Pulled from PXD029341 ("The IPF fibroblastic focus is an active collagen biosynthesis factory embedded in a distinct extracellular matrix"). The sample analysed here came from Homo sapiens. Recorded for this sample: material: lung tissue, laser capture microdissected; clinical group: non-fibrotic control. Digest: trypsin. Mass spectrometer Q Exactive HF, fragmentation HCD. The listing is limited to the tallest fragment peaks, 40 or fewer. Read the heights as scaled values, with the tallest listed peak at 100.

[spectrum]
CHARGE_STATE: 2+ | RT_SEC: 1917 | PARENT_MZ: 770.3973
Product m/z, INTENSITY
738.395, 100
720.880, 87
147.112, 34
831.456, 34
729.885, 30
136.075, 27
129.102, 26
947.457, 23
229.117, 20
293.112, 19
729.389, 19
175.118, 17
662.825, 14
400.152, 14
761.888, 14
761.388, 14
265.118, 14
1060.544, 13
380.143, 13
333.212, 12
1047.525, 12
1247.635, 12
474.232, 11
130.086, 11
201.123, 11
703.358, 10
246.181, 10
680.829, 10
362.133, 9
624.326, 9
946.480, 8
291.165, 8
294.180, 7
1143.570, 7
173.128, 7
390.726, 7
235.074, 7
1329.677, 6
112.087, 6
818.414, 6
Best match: QLREYQELM[Oxidation]SVK
Confidence: 0.99
Chemical formula: C66H110N18O22S | Calculated mass: 1538.7763 Da | Mass error: +2.4 ppm | Share of listed intensity explained: 44% | Bonds covered: 6 of 11 | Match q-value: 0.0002 | Source protein: Keratin, type II cytoskeletal 7 (KRT7, P08729) | Position in protein: 371-382
Peak labels:
738.395: prec-CH4SO++
147.112: y1
136.075: immonium Y
129.102: y1-H2O
947.457: b7
761.888: prec-NH3++
761.388: prec-H2O++
1060.544: b8
333.212: y3
474.232: b7++
130.086: y1-NH3
246.181: y2
1329.677: b11-CH4SO
112.087: immonium R-NH3
818.414: b6